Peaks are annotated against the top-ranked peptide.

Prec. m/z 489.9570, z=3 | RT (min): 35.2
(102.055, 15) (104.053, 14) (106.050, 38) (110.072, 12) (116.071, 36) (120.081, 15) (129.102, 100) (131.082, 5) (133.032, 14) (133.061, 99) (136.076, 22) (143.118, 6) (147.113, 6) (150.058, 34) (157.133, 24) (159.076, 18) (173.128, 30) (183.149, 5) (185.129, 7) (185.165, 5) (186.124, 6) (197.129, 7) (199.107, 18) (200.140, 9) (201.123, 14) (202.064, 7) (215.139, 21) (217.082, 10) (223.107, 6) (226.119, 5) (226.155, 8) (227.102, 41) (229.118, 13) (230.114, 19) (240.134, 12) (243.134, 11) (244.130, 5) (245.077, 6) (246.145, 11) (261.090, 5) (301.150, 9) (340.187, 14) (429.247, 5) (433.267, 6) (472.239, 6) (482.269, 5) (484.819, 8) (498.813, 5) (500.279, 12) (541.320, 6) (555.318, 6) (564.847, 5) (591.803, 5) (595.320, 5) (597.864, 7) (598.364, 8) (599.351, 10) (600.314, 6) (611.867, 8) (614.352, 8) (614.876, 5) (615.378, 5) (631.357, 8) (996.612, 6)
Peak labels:
133.06 → y1
246.15 → y2
472.24 → y4
159.08 → b2
230.11 → b3
301.15 → b4
429.25 → b5
500.28 → b6
599.35 → b7
996.61 → b11
498.81 → b11^2+
611.87 → b13^2+
229.12 → y2-17
482.27 → b6-18
433.27 → b10-18^2+
131.08 → a2
340.19 → internal IPE
102.06 → E immonium
Putative peptide: TGAAKAVGKVIPELN, secure
Modified residues: none | Calculated monoisotopic mass: 1466.8457 Da | Error: +2.4 ppm | Share of listed intensity explained: 30% | Bonds covered: 9 of 14

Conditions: Source organism: Siniperca chuatsi. The study profiles the peptidome of Chouguiyu, a traditional fermented mandarin fish, after 0, 4 and 8 days of fermentation, with three samples per time point. It aims to identify ACE inhibitory peptides, their precursor proteins, and the microbes whose proteases may form them. Experimental condition: material: fermented fish (Chouguiyu); treatment: spontaneous fermentation; time: 8 days fermentation; extract: peptide extract (0.01 M HCl, ethanol deproteinised). Sample preparation did not include digestion with a protease. The mass spectrometer used was Q Exactive HF, with HCD as the fragmentation method.